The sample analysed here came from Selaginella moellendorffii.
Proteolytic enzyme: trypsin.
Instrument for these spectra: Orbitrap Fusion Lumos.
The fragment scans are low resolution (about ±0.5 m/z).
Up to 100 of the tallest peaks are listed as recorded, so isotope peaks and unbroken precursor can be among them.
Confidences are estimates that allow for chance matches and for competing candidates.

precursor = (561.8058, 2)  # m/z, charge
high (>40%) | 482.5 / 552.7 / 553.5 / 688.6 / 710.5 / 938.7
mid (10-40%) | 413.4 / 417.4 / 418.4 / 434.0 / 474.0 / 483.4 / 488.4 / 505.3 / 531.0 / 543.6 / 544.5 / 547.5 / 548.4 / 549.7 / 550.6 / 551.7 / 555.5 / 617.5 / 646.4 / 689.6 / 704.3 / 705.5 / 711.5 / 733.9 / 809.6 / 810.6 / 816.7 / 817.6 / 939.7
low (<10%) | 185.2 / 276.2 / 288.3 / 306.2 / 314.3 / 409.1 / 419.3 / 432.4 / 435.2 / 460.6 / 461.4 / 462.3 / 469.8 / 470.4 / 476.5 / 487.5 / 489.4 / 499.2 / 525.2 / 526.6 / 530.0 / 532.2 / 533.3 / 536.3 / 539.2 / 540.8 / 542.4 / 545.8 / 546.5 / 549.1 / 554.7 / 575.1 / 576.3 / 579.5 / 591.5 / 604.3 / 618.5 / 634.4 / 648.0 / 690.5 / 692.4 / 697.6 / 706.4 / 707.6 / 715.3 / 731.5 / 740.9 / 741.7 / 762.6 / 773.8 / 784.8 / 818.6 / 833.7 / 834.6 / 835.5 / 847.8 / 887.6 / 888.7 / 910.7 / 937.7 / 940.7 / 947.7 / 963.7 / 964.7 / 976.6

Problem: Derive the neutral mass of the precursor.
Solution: (m/z − 1.00728) × 2 = 1121.597 Da.

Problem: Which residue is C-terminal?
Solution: K = lysine.

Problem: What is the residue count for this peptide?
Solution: Its length is 10 residues.

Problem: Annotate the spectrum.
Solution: y4 at 418.4, y5 +E at 547.5, y6 +Y at 710.5, y7 +V at 809.6, y8 +E at 938.7, y9 2+ +I at 526.6, b2 +AI at 185.2, b3 +E at 314.3, b4 +V at 413.4, b6 +YE at 705.5, b9 +TVA at 976.6, b8-H2O at 887.6, parent-H2O 2+ at 552.7, y4 isotope at 419.3, b6 isotope at 706.4, y6 isotope at 711.5, y7 isotope at 810.6, y8 isotope at 939.7

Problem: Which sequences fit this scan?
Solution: AIEVYETVAK (99%)